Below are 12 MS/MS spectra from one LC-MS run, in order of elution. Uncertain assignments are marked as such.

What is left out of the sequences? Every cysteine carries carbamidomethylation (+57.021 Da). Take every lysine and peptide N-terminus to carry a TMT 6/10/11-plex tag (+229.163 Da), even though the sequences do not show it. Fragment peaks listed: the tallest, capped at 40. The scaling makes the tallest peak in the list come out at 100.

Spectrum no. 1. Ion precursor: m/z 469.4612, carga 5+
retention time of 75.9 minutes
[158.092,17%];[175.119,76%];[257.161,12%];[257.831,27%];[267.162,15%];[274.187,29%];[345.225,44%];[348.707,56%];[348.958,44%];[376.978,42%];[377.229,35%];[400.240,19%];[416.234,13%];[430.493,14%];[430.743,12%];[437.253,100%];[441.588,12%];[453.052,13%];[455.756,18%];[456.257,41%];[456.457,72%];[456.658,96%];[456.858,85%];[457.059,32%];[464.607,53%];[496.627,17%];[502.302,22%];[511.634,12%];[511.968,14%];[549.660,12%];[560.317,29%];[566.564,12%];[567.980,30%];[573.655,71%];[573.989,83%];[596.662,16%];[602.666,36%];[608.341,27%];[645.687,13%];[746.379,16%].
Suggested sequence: RRQEQIQAM(+15.99)PLADSQAVR picked at isotope +1, less likely
Identified fragments:
[158.092,17%] = y1-17;[175.119,76%] = y1;[257.161,12%] = y2-17;[257.831,27%] = unassigned;[267.162,15%] = b4(3+);[274.187,29%] = y2;[345.225,44%] = y3;[348.707,56%] = unassigned;[348.958,44%] = unassigned;[376.978,42%] = unassigned;[377.229,35%] = unassigned;[400.240,19%] = b4(2+);[416.234,13%] = unassigned;[430.493,14%] = unassigned;[430.743,12%] = unassigned;[437.253,100%] = unassigned;[441.588,12%] = unassigned;[453.052,13%] = unassigned;[455.756,18%] = b5-17(2+);[456.257,41%] = y4-17;[456.457,72%] = prec-64(5+);[456.658,96%] = prec-64(5+) isotope;[456.858,85%] = prec-64(5+) 2nd isotope;[457.059,32%] = prec-64(5+) 3rd isotope;[464.607,53%] = unassigned;[496.627,17%] = unassigned;[502.302,22%] = unassigned;[511.634,12%] = unassigned;[511.968,14%] = unassigned;[549.660,12%] = unassigned;[560.317,29%] = y5;[566.564,12%] = unassigned;[567.980,30%] = unassigned;[573.655,71%] = unassigned;[573.989,83%] = unassigned;[596.662,16%] = unassigned;[602.666,36%] = unassigned;[608.341,27%] = unassigned;[645.687,13%] = unassigned;[746.379,16%] = y7.

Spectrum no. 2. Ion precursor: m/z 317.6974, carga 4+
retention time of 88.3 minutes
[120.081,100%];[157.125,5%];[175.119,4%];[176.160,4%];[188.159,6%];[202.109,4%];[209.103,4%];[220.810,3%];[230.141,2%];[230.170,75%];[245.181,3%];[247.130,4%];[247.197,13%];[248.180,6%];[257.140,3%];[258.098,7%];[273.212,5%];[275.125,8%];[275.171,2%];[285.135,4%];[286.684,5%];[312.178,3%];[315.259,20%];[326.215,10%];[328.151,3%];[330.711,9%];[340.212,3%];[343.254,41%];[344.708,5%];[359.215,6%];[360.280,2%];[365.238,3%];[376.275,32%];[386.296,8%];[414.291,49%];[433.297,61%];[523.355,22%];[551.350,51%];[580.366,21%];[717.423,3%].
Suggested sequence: LAHHFGK, almost certain
Molecular formula: C54[13C]8H96N14[15N]2O12 | Precursor mass error: +0.2 ppm | Share of listed intensity explained: 84% | Peptide ends: one end was not made by the enzyme | Stretches of unproven order: none
Identified fragments:
[120.081,100%] = immonium F;[157.125,5%] = unassigned;[175.119,4%] = unassigned;[176.160,4%] = unassigned;[188.159,6%] = unassigned;[202.109,4%] = unassigned;[209.103,4%] = internal-AH;[220.810,3%] = unassigned;[230.141,2%] = b4(3+);[230.170,75%] = whole tag;[245.181,3%] = unassigned;[247.130,4%] = internal-HH-28;[247.197,13%] = unassigned;[248.180,6%] = unassigned;[257.140,3%] = internal-HF-28;[258.098,7%] = unassigned;[273.212,5%] = unassigned;[275.125,8%] = internal-HH;[275.171,2%] = unassigned;[285.135,4%] = internal-HF;[286.684,5%] = unassigned;[312.178,3%] = unassigned;[315.259,20%] = a1;[326.215,10%] = unassigned;[328.151,3%] = unassigned;[330.711,9%] = unassigned;[340.212,3%] = unassigned;[343.254,41%] = b1;[344.708,5%] = b4(2+);[359.215,6%] = y4(2+);[360.280,2%] = unassigned;[365.238,3%] = unassigned;[376.275,32%] = y1;[386.296,8%] = a2;[414.291,49%] = b2;[433.297,61%] = y2;[523.355,22%] = a3;[551.350,51%] = b3;[580.366,21%] = y3;[717.423,3%] = y4.

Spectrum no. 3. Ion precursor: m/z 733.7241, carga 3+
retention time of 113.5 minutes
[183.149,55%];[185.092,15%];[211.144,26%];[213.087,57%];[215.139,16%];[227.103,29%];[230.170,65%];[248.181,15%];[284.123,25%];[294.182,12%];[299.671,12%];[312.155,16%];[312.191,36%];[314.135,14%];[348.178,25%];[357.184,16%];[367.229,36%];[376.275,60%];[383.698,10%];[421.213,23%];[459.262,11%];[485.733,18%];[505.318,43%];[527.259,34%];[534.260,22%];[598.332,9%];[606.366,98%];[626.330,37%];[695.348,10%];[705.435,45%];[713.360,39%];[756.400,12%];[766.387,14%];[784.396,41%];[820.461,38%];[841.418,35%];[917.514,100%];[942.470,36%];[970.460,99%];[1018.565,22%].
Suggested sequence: HCVSAGEPITPDVTEK picked at isotope +1, almost certain
Molecular formula: C89[13C]8H158N22[15N]2O31S | Share of listed intensity explained: 98% | Stretches of unproven order: none
Identified fragments:
[183.149,55%] = internal-PI-28;[185.092,15%] = internal-PD-28;[211.144,26%] = internal-PI;[213.087,57%] = internal-PD;[215.139,16%] = internal-IT;[227.103,29%] = internal-EP;[230.170,65%] = whole tag;[248.181,15%] = unassigned;[284.123,25%] = internal-GEP;[294.182,12%] = internal-PIT-18;[299.671,12%] = unassigned;[312.155,16%] = internal-PDV;[312.191,36%] = internal-PIT;[314.135,14%] = internal-TPD;[348.178,25%] = b4-18(2+);[357.184,16%] = b4(2+);[367.229,36%] = b1;[376.275,60%] = y1;[383.698,10%] = b5-18(2+);[421.213,23%] = b6(2+);[459.262,11%] = y6(2+);[485.733,18%] = b7(2+);[505.318,43%] = y2;[527.259,34%] = b2;[534.260,22%] = b8(2+);[598.332,9%] = a3;[606.366,98%] = y3;[626.330,37%] = b3;[695.348,10%] = b4-18;[705.435,45%] = y4;[713.360,39%] = b4;[756.400,12%] = a5;[766.387,14%] = b5-18;[784.396,41%] = b5;[820.461,38%] = y5;[841.418,35%] = b6;[917.514,100%] = y6;[942.470,36%] = a7;[970.460,99%] = b7;[1018.565,22%] = y7.

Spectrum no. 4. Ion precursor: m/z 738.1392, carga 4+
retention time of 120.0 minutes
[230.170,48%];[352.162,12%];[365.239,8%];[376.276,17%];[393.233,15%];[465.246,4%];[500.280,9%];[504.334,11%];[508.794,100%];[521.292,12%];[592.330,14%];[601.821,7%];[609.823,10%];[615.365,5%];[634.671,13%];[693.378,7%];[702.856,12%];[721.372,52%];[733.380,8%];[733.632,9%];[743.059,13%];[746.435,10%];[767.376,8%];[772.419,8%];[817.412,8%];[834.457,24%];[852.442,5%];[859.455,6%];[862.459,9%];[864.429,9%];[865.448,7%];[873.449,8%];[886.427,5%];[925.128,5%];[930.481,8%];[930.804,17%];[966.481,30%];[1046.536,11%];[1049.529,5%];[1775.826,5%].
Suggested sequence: YQAEIPDRLVEGESDNRNQQK picked at isotope +2, almost certain
Molecular formula: C119[13C]8H205N35[15N]2O43 | Share of listed intensity explained: 84% | Stretches of unproven order: P6-D7, L9-V10, G12-E13, S14-D15, N16-R17, N18-Q19
Identified fragments:
[230.170,48%] = whole tag;[352.162,12%] = unassigned;[365.239,8%] = a1;[376.276,17%] = y1;[393.233,15%] = b1;[465.246,4%] = unassigned;[500.280,9%] = y6-17(2+);[504.334,11%] = y2;[508.794,100%] = y6(2+);[521.292,12%] = b2;[592.330,14%] = b3;[601.821,7%] = b8(2+);[609.823,10%] = y8(2+);[615.365,5%] = y3-17;[634.671,13%] = y14(3+);[693.378,7%] = a4;[702.856,12%] = y10(2+);[721.372,52%] = b4;[733.380,8%] = prec-17(4+);[733.632,9%] = prec-17(4+) isotope;[743.059,13%] = y17(3+);[746.435,10%] = y4;[767.376,8%] = y11(2+);[772.419,8%] = b11(2+);[817.412,8%] = unassigned;[834.457,24%] = b5;[852.442,5%] = y20(3+);[859.455,6%] = unassigned;[862.459,9%] = unassigned;[864.429,9%] = unassigned;[865.448,7%] = b13(2+);[873.449,8%] = y13(2+);[886.427,5%] = unassigned;[925.128,5%] = unassigned;[930.481,8%] = unassigned;[930.804,17%] = unassigned;[966.481,30%] = b15(2+);[1046.536,11%] = b7;[1049.529,5%] = unassigned;[1775.826,5%] = unassigned.

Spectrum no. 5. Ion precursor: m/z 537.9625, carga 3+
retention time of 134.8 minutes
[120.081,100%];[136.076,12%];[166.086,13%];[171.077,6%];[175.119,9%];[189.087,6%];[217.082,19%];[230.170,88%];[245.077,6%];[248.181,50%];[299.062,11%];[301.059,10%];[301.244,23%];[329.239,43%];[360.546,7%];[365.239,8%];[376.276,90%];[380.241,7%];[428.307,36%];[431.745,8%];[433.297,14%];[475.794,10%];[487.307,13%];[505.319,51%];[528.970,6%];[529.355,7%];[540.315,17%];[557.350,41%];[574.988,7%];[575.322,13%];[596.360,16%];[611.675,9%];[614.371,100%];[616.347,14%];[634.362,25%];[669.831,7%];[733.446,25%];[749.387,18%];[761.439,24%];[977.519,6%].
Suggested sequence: VVEGFTDEEK picked at isotope +1, almost certain
Molecular formula: C66[13C]8H117N13[15N]2O24 | Share of listed intensity explained: 77% | Stretches of unproven order: none
Identified fragments:
[120.081,100%] = immonium F;[136.076,12%] = unassigned;[166.086,13%] = unassigned;[171.077,6%] = unassigned;[175.119,9%] = unassigned;[189.087,6%] = internal-TD-28;[217.082,19%] = internal-TD;[230.170,88%] = whole tag;[245.077,6%] = internal-DE;[248.181,50%] = unassigned;[299.062,11%] = unassigned;[301.059,10%] = unassigned;[301.244,23%] = a1;[329.239,43%] = b1;[360.546,7%] = unassigned;[365.239,8%] = unassigned;[376.276,90%] = y1;[380.241,7%] = unassigned;[428.307,36%] = b2;[431.745,8%] = unassigned;[433.297,14%] = unassigned;[475.794,10%] = unassigned;[487.307,13%] = y2-18;[505.319,51%] = y2;[528.970,6%] = unassigned;[529.355,7%] = a3;[540.315,17%] = unassigned;[557.350,41%] = b3;[574.988,7%] = unassigned;[575.322,13%] = unassigned;[596.360,16%] = b4-18;[611.675,9%] = unassigned;[614.371,100%] = b4;[616.347,14%] = y3-18;[634.362,25%] = y3;[669.831,7%] = unassigned;[733.446,25%] = a5;[749.387,18%] = y4;[761.439,24%] = b5;[977.519,6%] = b7.

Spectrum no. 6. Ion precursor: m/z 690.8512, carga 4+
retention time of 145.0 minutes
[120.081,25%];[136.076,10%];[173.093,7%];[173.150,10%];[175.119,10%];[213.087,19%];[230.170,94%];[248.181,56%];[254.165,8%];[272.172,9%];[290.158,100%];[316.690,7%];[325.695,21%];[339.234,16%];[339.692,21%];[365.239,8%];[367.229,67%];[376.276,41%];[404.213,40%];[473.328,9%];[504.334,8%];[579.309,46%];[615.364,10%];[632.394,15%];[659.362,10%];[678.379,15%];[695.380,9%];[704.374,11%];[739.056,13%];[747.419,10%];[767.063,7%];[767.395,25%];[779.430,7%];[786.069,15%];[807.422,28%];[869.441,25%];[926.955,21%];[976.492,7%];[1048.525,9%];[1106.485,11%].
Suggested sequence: HPDVEVDGFSELRWDDQQK picked at isotope +2, almost certain
Molecular formula: C116[13C]8H186N30[15N]2O39 | Share of listed intensity explained: 75% | Stretches of unproven order: P2-D3, G8-F9, S10-E11, L12-R13, W14-D15
Identified fragments:
[120.081,25%] = immonium F;[136.076,10%] = unassigned;[173.093,7%] = unassigned;[173.150,10%] = unassigned;[175.119,10%] = unassigned;[213.087,19%] = internal-PD;[230.170,94%] = whole tag;[248.181,56%] = unassigned;[254.165,8%] = unassigned;[272.172,9%] = unassigned;[290.158,100%] = b3(2+);[316.690,7%] = unassigned;[325.695,21%] = unassigned;[339.234,16%] = a1;[339.692,21%] = b4(2+);[365.239,8%] = unassigned;[367.229,67%] = b1;[376.276,41%] = y1;[404.213,40%] = b5(2+);[473.328,9%] = unassigned;[504.334,8%] = y2;[579.309,46%] = b3;[615.364,10%] = y3-17;[632.394,15%] = y3;[659.362,10%] = y8(2+);[678.379,15%] = b4;[695.380,9%] = unassigned;[704.374,11%] = unassigned;[739.056,13%] = unassigned;[747.419,10%] = y4;[767.063,7%] = unassigned;[767.395,25%] = y10(2+);[779.430,7%] = a5;[786.069,15%] = unassigned;[807.422,28%] = b5;[869.441,25%] = y12(2+);[926.955,21%] = y13(2+);[976.492,7%] = y14(2+);[1048.525,9%] = y6;[1106.485,11%] = unassigned.

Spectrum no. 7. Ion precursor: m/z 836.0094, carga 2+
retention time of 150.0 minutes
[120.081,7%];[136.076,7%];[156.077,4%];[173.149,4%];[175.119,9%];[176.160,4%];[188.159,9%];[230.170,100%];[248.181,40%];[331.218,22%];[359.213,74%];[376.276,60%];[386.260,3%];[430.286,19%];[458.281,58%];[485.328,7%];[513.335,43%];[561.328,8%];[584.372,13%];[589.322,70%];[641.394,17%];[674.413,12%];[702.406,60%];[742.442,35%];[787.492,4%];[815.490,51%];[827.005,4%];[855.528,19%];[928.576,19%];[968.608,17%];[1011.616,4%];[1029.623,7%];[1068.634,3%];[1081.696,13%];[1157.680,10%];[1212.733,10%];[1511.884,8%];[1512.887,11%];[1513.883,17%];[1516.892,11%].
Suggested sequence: EVMILITGAHK picked at isotope +1, almost certain
Molecular formula: C70[13C]8H134N16[15N]2O19S | Share of listed intensity explained: 84% | Stretches of unproven order: none
Identified fragments:
[120.081,7%] = unassigned;[136.076,7%] = unassigned;[156.077,4%] = unassigned;[173.149,4%] = unassigned;[175.119,9%] = unassigned;[176.160,4%] = unassigned;[188.159,9%] = unassigned;[230.170,100%] = whole tag;[248.181,40%] = unassigned;[331.218,22%] = a1;[359.213,74%] = b1;[376.276,60%] = y1;[386.260,3%] = unassigned;[430.286,19%] = a2;[458.281,58%] = b2;[485.328,7%] = unassigned;[513.335,43%] = y2;[561.328,8%] = a3;[584.372,13%] = y3;[589.322,70%] = b3;[641.394,17%] = y4;[674.413,12%] = a4;[702.406,60%] = b4;[742.442,35%] = y5;[787.492,4%] = a5;[815.490,51%] = b5;[827.005,4%] = unassigned;[855.528,19%] = y6;[928.576,19%] = b6;[968.608,17%] = y7;[1011.616,4%] = b7-18;[1029.623,7%] = b7;[1068.634,3%] = b8-18;[1081.696,13%] = y8;[1157.680,10%] = b9;[1212.733,10%] = y9;[1511.884,8%] = unassigned;[1512.887,11%] = unassigned;[1513.883,17%] = unassigned;[1516.892,11%] = unassigned.

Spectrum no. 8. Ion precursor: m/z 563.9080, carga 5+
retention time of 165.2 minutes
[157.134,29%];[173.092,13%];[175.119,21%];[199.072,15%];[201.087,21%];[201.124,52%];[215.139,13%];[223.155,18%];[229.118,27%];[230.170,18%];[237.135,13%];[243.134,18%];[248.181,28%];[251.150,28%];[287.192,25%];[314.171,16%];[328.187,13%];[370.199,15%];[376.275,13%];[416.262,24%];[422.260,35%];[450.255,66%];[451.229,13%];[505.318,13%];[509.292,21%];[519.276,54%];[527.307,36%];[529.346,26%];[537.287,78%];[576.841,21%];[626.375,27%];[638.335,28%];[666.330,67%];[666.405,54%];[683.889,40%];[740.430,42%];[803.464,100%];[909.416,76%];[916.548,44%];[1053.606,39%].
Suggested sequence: GYSEQDLEAILDVVHLHHILQR picked at isotope +1, almost certain
Molecular formula: C123[13C]4H201N34[15N]O37 | Share of listed intensity explained: 91% | Stretches of unproven order: Q5-D6, L7-I10, L20-Q21
Identified fragments:
[157.134,29%] = unassigned;[173.092,13%] = internal-EA-28;[175.119,21%] = y1;[199.072,15%] = unassigned;[201.087,21%] = internal-EA;[201.124,52%] = internal-DL-28;[215.139,13%] = internal-LE-28;[223.155,18%] = internal-HL-28;[229.118,27%] = internal-DL;[230.170,18%] = whole tag;[237.135,13%] = internal-VH;[243.134,18%] = internal-LE;[248.181,28%] = unassigned;[251.150,28%] = internal-HL;[287.192,25%] = b1;[314.171,16%] = internal-LEA;[328.187,13%] = internal-LDV;[370.199,15%] = unassigned;[376.275,13%] = unassigned;[416.262,24%] = y3;[422.260,35%] = a2;[450.255,66%] = b2;[451.229,13%] = internal-DVVH;[505.318,13%] = unassigned;[509.292,21%] = a3;[519.276,54%] = b3-18;[527.307,36%] = y8(2+);[529.346,26%] = y4;[537.287,78%] = b3;[576.841,21%] = y9(2+);[626.375,27%] = y10(2+);[638.335,28%] = a4;[666.330,67%] = b4;[666.405,54%] = y5;[683.889,40%] = y11(2+);[740.430,42%] = y12(2+);[803.464,100%] = y6;[909.416,76%] = b6;[916.548,44%] = y7;[1053.606,39%] = y8.

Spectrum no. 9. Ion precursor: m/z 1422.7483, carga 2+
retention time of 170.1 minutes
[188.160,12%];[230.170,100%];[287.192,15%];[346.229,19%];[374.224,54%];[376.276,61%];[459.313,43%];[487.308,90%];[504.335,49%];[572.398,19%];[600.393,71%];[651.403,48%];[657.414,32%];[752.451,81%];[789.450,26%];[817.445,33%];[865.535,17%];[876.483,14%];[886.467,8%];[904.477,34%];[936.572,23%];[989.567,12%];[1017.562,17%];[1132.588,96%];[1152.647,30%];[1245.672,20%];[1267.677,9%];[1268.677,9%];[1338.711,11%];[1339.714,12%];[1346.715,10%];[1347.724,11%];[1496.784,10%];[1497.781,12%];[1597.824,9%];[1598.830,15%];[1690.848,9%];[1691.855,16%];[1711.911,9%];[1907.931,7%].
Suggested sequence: GSLLGCSIDITSAADSEAITFQK picked at isotope +2, almost certain
Molecular formula: C117[13C]8H206N28[15N]2O42S | Share of listed intensity explained: 98% | Stretches of unproven order: S12-A13, S16-E17
Identified fragments:
[188.160,12%] = unassigned;[230.170,100%] = whole tag;[287.192,15%] = b1;[346.229,19%] = a2;[374.224,54%] = b2;[376.276,61%] = y1;[459.313,43%] = a3;[487.308,90%] = b3;[504.335,49%] = y2;[572.398,19%] = a4;[600.393,71%] = b4;[651.403,48%] = y3;[657.414,32%] = b5;[752.451,81%] = y4;[789.450,26%] = a6;[817.445,33%] = b6;[865.535,17%] = y5;[876.483,14%] = a7;[886.467,8%] = b7-18;[904.477,34%] = b7;[936.572,23%] = y6;[989.567,12%] = a8;[1017.562,17%] = b8;[1132.588,96%] = b9;[1152.647,30%] = y8;[1245.672,20%] = b10;[1267.677,9%] = y9;[1268.677,9%] = y9 isotope;[1338.711,11%] = y10;[1339.714,12%] = y10 isotope;[1346.715,10%] = b11;[1347.724,11%] = b11 isotope;[1496.784,10%] = y12;[1497.781,12%] = y12 isotope;[1597.824,9%] = y13;[1598.830,15%] = y13 isotope;[1690.848,9%] = b15;[1691.855,16%] = b15 isotope;[1711.911,9%] = unassigned;[1907.931,7%] = unassigned.

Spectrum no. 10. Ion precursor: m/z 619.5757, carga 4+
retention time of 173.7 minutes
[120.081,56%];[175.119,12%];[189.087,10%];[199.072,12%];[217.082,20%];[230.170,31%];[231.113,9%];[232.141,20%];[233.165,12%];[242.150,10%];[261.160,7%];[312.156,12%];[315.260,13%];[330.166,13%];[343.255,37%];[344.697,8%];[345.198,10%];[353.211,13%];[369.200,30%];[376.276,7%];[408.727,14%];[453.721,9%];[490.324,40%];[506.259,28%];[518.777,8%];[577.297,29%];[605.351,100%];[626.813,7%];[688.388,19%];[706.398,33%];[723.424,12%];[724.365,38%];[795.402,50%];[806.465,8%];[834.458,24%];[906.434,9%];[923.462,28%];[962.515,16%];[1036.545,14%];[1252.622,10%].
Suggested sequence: LFDTQQFLSELQAFAHHGR picked at isotope +1, almost certain
Molecular formula: C110[13C]4H169N30[15N]O31 | Share of listed intensity explained: 91% | Stretches of unproven order: F7-L8, S9-E10
Identified fragments:
[120.081,56%] = immonium F;[175.119,12%] = y1;[189.087,10%] = internal-DT-28;[199.072,12%] = internal-DT-18;[217.082,20%] = internal-DT;[230.170,31%] = whole tag;[231.113,9%] = unassigned;[232.141,20%] = y2;[233.165,12%] = internal-FL-28;[242.150,10%] = internal-LQ;[261.160,7%] = internal-FL;[312.156,12%] = internal-LSE-18;[315.260,13%] = a1;[330.166,13%] = internal-LSE;[343.255,37%] = b1;[344.697,8%] = unassigned;[345.198,10%] = unassigned;[353.211,13%] = unassigned;[369.200,30%] = y3;[376.276,7%] = unassigned;[408.727,14%] = unassigned;[453.721,9%] = y8-17(2+);[490.324,40%] = b2;[506.259,28%] = y4;[518.777,8%] = y9(2+);[577.297,29%] = y5;[605.351,100%] = b3;[626.813,7%] = y11(2+);[688.388,19%] = b4-18;[706.398,33%] = b4;[723.424,12%] = unassigned;[724.365,38%] = y6;[795.402,50%] = y7;[806.465,8%] = a5;[834.458,24%] = b5;[906.434,9%] = y8-17;[923.462,28%] = y8;[962.515,16%] = b6;[1036.545,14%] = y9;[1252.622,10%] = y11.

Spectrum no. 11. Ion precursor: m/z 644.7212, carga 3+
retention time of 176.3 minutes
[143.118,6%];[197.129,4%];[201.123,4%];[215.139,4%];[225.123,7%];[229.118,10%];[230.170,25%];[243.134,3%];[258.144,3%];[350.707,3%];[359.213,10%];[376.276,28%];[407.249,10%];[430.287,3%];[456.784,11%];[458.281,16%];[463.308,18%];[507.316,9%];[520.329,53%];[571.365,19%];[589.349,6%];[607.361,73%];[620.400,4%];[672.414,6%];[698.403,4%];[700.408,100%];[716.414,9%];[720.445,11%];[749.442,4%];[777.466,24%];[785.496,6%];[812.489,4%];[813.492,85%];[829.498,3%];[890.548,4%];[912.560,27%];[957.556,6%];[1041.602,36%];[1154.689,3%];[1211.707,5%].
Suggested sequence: EVLEIVELGISGSK picked at isotope +1, almost certain
Molecular formula: C81[13C]8H153N17[15N]2O27 | Share of listed intensity explained: 88% | Stretches of unproven order: none
Identified fragments:
[143.118,6%] = unassigned;[197.129,4%] = unassigned;[201.123,4%] = internal-IS;[215.139,4%] = internal-LE-28;[225.123,7%] = internal-LE-18;[229.118,10%] = internal-VE;[230.170,25%] = whole tag;[243.134,3%] = internal-LE;[258.144,3%] = internal-GIS;[350.707,3%] = unassigned;[359.213,10%] = b1;[376.276,28%] = y1;[407.249,10%] = unassigned;[430.287,3%] = a2;[456.784,11%] = unassigned;[458.281,16%] = b2;[463.308,18%] = y2;[507.316,9%] = unassigned;[520.329,53%] = y3;[571.365,19%] = b3;[589.349,6%] = y4-18;[607.361,73%] = y4;[620.400,4%] = unassigned;[672.414,6%] = a4;[698.403,4%] = unassigned;[700.408,100%] = b4;[716.414,9%] = unassigned;[720.445,11%] = y5;[749.442,4%] = unassigned;[777.466,24%] = y6;[785.496,6%] = a5;[812.489,4%] = unassigned;[813.492,85%] = b5;[829.498,3%] = unassigned;[890.548,4%] = y7;[912.560,27%] = b6;[957.556,6%] = unassigned;[1041.602,36%] = b7;[1154.689,3%] = b8;[1211.707,5%] = b9.

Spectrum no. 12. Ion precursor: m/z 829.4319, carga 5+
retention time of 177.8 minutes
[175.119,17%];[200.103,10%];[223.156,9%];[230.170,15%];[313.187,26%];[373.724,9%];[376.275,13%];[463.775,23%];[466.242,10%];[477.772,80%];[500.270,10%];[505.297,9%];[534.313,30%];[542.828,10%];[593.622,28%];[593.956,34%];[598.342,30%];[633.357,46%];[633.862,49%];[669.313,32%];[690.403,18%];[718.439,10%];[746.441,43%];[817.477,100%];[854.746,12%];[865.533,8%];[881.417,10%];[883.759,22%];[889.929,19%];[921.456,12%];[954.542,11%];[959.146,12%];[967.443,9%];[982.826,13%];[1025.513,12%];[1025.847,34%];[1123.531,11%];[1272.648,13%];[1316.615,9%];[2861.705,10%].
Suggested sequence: FGAQLAHIQALISGIEAQLGDVRADSERQNQEYQR picked at isotope +2, more likely than not; FGAQLAHIQALISGIEAQ(+0.98)LGDVRADSERQNQEYQR picked at isotope +1, less likely
Identified fragments (best match):
[175.119,17%] = y1;[200.103,10%] = internal-AQ;[223.156,9%] = unassigned;[230.170,15%] = whole tag;[313.187,26%] = internal-AQL;[373.724,9%] = unassigned;[376.275,13%] = unassigned;[463.775,23%] = unassigned;[466.242,10%] = y3;[477.772,80%] = b7(2+);[500.270,10%] = unassigned;[505.297,9%] = b3;[534.313,30%] = b8(2+);[542.828,10%] = unassigned;[593.622,28%] = y14(3+);[593.956,34%] = y14(3+) isotope;[598.342,30%] = b9(2+);[633.357,46%] = b4;[633.862,49%] = b10(2+);[669.313,32%] = y10(2+);[690.403,18%] = b11(2+);[718.439,10%] = unassigned;[746.441,43%] = b5;[817.477,100%] = b6;[854.746,12%] = y22(3+);[865.533,8%] = unassigned;[881.417,10%] = y14-17(2+);[883.759,22%] = y23(3+);[889.929,19%] = y14(2+);[921.456,12%] = y24(3+);[954.542,11%] = b7;[959.146,12%] = y25(3+);[967.443,9%] = y16-17(2+);[982.826,13%] = y26(3+);[1025.513,12%] = y27(3+);[1025.847,34%] = y27(3+) isotope;[1123.531,11%] = y19-17(2+);[1272.648,13%] = unassigned;[1316.615,9%] = y23-17(2+);[2861.705,10%] = unassigned.

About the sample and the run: Species: Homo sapiens. Recorded for this sample: material: lung tissue; clinical group: never-smoker lung adenocarcinoma without EGFR or ALK alteration; extract: tryptic peptides, high-pH reversed-phase fraction, global proteome; fraction: 23. The digestion used trypsin. Spectra were recorded on Q Exactive using HCD fragmentation.